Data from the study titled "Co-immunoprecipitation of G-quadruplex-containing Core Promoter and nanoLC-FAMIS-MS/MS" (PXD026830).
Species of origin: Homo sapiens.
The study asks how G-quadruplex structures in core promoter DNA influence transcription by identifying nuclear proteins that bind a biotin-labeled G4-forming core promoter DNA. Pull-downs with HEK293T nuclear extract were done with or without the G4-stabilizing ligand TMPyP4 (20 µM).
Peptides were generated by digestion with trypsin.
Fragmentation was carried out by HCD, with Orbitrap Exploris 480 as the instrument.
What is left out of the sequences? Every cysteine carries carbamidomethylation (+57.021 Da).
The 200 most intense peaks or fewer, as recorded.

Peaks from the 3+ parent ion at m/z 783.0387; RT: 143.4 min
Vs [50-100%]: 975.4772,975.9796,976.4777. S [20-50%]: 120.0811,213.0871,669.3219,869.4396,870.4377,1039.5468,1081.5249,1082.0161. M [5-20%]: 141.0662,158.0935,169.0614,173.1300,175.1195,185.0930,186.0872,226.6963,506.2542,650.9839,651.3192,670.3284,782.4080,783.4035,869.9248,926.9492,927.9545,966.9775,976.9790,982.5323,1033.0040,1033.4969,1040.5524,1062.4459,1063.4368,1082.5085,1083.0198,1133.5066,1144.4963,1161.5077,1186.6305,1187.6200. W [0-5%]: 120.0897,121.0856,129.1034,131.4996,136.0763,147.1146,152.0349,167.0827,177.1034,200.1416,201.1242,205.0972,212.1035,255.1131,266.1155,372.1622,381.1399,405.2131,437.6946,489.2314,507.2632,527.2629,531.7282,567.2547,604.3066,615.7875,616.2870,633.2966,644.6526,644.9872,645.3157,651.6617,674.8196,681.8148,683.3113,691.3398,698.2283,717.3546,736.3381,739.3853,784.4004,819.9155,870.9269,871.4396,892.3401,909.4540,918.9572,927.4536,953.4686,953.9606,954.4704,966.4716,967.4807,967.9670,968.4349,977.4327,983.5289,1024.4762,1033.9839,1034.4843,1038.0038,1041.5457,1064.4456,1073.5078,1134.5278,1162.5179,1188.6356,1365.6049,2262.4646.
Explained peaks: -
Match: no peptide assigned
Neutral mass: 2346.094 Da